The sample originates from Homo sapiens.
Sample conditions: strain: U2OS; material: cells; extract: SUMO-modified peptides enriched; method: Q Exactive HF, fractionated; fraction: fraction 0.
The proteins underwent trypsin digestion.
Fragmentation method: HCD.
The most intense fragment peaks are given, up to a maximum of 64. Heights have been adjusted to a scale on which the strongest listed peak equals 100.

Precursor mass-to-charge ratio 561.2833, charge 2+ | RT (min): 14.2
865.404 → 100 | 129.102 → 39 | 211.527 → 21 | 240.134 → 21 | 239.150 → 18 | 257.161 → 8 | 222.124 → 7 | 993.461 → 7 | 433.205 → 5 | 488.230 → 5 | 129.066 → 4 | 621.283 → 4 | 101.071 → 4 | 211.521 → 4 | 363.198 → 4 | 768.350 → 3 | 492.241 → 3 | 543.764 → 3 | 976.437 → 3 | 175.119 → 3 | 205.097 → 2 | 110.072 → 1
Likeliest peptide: KQPFEESTR (high)
PTMs: none | Elemental formula: C48H76N14O17 | Theoretical neutral mass: 1120.5513 Da | Share of listed intensity explained: 70% | Bond coverage: 7 of 8
Ion assignments: 865.40 [y7] | 240.13 [b2-NH3] | 239.15 [b2-H2O] | 257.16 [b2] | 993.46 [y8] | 433.21 [y7^2] | 488.23 [y8-H2O^2] | 621.28 [y5] | 101.07 [imm Q] | 363.20 [y3] | 768.35 [y6] | 492.24 [y4] | 976.44 [y8-NH3] | 175.12 [y1]